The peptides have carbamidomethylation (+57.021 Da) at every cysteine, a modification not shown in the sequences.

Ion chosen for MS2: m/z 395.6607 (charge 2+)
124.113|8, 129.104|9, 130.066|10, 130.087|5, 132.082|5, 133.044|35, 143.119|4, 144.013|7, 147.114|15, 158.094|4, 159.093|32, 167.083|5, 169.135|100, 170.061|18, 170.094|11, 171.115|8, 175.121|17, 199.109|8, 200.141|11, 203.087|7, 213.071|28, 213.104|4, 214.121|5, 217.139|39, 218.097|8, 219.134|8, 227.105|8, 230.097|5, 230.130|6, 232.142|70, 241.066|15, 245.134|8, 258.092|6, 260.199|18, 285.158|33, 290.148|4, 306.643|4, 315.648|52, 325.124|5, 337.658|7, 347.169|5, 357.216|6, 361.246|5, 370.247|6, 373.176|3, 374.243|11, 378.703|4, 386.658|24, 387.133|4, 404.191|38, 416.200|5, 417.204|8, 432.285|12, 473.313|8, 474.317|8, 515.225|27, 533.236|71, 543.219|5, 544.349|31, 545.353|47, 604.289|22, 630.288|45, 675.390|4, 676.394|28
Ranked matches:
* CPEGDGR - 0.99
PTMs: only the fixed ones | Calculated mass: 789.3076 Da | Error: -0.9 ppm | Explained intensity: 38% | Cleavages seen: 6 of 6 | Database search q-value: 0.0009 | From protein: Protease 1 (P15636) | Residues: 217-223
Peak annotations: a1 (133.044), y1-17 (158.094), y1 (175.121), a2 (230.097), y2 (232.142), b2 (258.092), y6-18^2 (306.643), y6^2 (315.648), y3 (347.169), precursor-18^2 (386.658), b3 (387.133), y4 (404.191), y5-18 (515.225), y5 (533.236), y6 (630.288)

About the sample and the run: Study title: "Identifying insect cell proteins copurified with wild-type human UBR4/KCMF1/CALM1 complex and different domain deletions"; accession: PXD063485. Sampled organism(s): Trichoplusia ni. Sample details: strain: High Five cells; material: purified recombinant human UBR4/KCMF1/CALM1 complex with copurified insect proteins; extract: HisTrap affinity and size-exclusion purification. The digesting enzyme was trypsin. Fragmentation: HCD; instrument: Orbitrap Exploris 480.